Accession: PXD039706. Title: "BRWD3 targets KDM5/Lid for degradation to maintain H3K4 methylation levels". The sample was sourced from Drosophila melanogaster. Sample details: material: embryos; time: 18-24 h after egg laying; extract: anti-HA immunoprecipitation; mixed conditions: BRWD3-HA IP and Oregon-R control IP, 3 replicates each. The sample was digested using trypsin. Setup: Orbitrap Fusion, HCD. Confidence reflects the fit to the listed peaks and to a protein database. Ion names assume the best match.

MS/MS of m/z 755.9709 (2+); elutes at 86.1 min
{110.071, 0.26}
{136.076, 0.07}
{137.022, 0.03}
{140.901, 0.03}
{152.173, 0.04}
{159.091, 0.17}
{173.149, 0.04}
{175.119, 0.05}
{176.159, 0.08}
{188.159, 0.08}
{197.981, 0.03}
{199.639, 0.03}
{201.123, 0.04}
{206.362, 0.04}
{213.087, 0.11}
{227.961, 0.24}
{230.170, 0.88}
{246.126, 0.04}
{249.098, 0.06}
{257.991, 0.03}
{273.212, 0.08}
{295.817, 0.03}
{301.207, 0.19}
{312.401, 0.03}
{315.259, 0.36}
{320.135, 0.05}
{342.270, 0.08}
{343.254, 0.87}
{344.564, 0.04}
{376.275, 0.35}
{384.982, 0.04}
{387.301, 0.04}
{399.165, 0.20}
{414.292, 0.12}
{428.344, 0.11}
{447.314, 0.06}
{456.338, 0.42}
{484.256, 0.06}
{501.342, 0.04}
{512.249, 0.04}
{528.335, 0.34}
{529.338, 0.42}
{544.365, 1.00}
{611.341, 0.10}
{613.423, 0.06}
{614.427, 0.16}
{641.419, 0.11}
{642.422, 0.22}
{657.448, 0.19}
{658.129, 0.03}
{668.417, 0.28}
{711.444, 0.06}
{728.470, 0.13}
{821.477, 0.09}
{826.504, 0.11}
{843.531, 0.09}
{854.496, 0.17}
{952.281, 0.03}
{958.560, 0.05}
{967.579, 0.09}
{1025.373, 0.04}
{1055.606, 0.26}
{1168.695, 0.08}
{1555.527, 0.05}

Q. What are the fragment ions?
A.
ion	m/z
y3	544.365
intact tag	230.170
b1	343.254
b2	456.338
a1	315.259
y1	376.275
b4	668.417
y7	1055.606
internal PDW	399.165
y4	657.448
W immonium	159.091
b5	854.496
y5-NH3	826.504
a2	428.344
internal PD	213.087
y5	843.531
b6	967.579
y8	1168.695
y2	447.314
y6	958.560
internal IPDW	512.249

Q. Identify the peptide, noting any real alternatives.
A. (+229.16)-IIPDWLPAK(+229.16)
Confidence in the match: 99%

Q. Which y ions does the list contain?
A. y1, y2, y3, y4, y5, y6, y7 and y8.

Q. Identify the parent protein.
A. Large ribosomal subunit protein mL45 (mRpL45, Q9VCX3), residues 296 to 304.

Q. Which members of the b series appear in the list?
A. b1, b2, b4, b5 and b6.